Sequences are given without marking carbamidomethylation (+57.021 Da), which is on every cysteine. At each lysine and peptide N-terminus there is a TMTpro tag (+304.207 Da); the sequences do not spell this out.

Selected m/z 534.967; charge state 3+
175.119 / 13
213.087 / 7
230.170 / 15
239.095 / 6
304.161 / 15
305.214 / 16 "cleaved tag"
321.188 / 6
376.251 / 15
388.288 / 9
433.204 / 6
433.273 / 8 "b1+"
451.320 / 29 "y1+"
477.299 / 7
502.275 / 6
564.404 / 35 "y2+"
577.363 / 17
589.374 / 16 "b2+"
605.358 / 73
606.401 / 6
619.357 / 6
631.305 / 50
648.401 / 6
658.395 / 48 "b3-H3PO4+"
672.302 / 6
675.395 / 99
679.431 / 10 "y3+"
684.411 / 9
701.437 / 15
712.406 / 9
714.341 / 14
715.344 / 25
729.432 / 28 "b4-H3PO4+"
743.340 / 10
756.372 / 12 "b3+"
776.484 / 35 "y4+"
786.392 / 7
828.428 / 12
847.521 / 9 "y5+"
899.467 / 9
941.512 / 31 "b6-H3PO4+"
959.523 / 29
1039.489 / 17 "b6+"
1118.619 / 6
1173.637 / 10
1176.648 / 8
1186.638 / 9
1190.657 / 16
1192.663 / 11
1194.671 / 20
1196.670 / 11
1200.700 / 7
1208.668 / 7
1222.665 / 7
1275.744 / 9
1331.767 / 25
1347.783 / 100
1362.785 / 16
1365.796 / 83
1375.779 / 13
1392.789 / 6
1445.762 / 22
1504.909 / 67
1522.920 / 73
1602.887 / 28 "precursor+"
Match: QRS(ph)APDLK (confidence 99%)
Mods: phosphorylation on S3 | Formula: C54[13C]14H118N15[15N]4O22P | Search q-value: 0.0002 | Source protein: Kinesin-like protein KIF1C (Kif1c, O35071) | Position in protein: 1087-1094 | Taxon: Mus musculus | Stretches of unproven order: none

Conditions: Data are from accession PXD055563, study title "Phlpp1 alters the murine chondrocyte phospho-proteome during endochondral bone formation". The sample is from Mus musculus. Recorded for this sample: material: chondrocytes; extract: phosphopeptide enriched (Fe-NTA); fraction: 09. Digestion was done with trypsin. Acquisition was done on Orbitrap Fusion Lumos.